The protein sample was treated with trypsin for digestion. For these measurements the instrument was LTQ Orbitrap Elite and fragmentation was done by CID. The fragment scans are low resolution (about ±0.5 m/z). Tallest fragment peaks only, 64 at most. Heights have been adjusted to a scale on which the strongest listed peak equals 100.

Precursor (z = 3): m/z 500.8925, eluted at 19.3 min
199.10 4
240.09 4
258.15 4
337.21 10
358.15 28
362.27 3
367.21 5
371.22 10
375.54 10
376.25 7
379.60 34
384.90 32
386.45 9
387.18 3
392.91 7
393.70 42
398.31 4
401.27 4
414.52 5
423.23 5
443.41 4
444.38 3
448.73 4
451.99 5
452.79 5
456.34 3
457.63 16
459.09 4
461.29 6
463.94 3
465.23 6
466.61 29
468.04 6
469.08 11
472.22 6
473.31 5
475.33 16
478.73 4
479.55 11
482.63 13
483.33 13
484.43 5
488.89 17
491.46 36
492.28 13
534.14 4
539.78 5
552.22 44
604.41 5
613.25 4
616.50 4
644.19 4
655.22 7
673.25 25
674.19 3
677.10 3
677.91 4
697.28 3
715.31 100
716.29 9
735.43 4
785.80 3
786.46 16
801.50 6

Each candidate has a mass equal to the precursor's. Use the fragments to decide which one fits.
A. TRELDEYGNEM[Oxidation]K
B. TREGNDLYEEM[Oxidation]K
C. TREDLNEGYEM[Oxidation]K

B; TREGNDLYEEM[Oxidation]K.

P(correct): 0.99
What each peak is: 715.31 is y5, 552.22 is y4, 393.70 is b7^2+, 384.90 is b7-H2O^2+, 358.15 is y5^2+, 673.25 is b6, 786.46 is b7, 475.33 is b8^2+, 337.21 is b6^2+, 716.29 is y5 13C, 472.22 is y7^2+, 423.23 is y3, 258.15 is b2, 674.19 is b6 13C, 387.18 is b3, 697.28 is y5-H2O